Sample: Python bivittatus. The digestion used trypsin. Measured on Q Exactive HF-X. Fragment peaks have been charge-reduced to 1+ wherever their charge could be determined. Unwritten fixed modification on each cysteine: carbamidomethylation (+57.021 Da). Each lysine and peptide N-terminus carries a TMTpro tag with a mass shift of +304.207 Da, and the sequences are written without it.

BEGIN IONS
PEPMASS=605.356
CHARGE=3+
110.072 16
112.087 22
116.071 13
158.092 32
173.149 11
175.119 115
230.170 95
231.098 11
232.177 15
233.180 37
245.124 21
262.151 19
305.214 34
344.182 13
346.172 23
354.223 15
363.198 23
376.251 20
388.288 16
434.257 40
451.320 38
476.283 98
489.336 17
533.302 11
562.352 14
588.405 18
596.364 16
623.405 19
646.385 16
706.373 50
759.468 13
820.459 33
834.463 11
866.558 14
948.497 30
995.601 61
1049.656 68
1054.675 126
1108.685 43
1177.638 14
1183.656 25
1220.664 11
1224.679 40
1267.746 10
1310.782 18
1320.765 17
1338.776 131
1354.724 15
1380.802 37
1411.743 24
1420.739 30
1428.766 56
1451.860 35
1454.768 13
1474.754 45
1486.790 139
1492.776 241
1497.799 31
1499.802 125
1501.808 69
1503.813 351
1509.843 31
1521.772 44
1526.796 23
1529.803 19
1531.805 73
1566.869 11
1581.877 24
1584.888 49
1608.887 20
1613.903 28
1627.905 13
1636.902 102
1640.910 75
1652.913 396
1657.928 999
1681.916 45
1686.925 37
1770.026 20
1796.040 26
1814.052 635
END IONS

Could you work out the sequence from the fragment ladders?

The precursor has m/z 605.356 and charge 3+, which gives a neutral mass of 1813.046 Da.

y ladder from the C-terminus, baseline water + proton = 19.018:
y1 175.119: +156.101 = R
y2 262.151: +87.032 = S
y3 363.198: +101.047 = T
y4 476.283: +113.085 = L/I
y6 706.373: +230.090 = a gap, perhaps E + T, or M + V
y8 948.497: +242.124 = a gap, perhaps E + L/I
y9 1380.802: +432.305 = K(+304.21)
From the final y ion to the full peptide (MH+): 433.25 = E with the terminal +304.21

b series from the N-terminal end, starting value H+ (1.007):
b1 434.257: +433.250 = E with the terminal +304.21
b2 866.558: +432.301 = K(+304.21)
b3 995.601: +129.043 = E
b4 1108.685: +113.084 = L/I
b6 1338.776: +230.091 = a gap, perhaps E + T, or M + V
b7 1451.860: +113.084 = L/I
Gap between the last b ion and the whole peptide (MH+, less water): 344.18 = an unread stretch

Partial sequence: EKEL[230.091]LTSR. L = Leu or Ile.

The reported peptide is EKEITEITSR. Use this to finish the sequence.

Gap 230.091 -> TE (230.090)
The peptide's calculated mass is 1813.044 Da.

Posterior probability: 99%
Interpreted peaks: 175.119 y1, 262.151 y2, 363.198 y3, 476.283 y4, 706.373 y6, 948.497 y8, 1380.802 y9, 434.257 b1, 866.558 b2, 995.601 b3, 1108.685 b4, 1338.776 b6, 1451.860 b7, 158.092 y1-NH3, 245.124 y2-NH3, 346.172 y3-NH3, 596.364 b5-H2O++, 1320.765 b6-H2O, 1310.782 a6, 1814.052 precursor, 112.087 immonium R-NH3, 305.214 tag ion